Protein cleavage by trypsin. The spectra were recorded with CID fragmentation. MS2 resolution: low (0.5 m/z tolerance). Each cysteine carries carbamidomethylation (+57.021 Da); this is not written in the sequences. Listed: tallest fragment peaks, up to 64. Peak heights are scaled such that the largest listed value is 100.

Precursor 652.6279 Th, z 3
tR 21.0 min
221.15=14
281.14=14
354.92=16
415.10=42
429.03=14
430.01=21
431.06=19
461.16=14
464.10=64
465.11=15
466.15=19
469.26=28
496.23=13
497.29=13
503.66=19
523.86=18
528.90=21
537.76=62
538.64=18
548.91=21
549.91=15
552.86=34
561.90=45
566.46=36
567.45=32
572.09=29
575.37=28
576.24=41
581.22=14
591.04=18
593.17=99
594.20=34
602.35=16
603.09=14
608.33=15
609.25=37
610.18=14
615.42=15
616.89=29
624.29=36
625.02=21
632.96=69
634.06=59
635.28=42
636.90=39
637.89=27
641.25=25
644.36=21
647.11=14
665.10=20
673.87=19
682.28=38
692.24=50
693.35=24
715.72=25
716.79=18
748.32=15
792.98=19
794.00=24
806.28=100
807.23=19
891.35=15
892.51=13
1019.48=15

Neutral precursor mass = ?
Computed: 1954.862 Da. Method: (m/z − 1.00728) × 3.

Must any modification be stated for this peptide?
Yes. Modification list: acetylation on the N-terminus.

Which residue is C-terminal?
R = arginine.

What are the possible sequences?
1. [Acetyl]-AEEHQKGDNVNVESSDR	confident, 99%

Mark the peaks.
  464.10 y4
  465.11 y4 M+1
  469.26 b8^2
  576.24 b10^2
  593.17 y5
  594.20 y5 M+1
  632.96 b11^2
  682.28 b12^2
  692.24 y6
  693.35 y6 M+1
  792.98 y14^2
  806.28 y7
  807.23 y7 M+1
  891.35 b16^2
  1019.48 y9

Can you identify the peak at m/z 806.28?
The ion at m/z 806.28 is y7, corresponding to the last 7 residues (NVESSDR), charge 1+.

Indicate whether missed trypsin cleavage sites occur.
1, after K6.

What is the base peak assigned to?
The peak at m/z 806.28 belongs to y7, i.e. the last 7 residues (NVESSDR), charge 1+.

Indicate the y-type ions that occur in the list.
y4, y5, y6, y7, y9 and y14.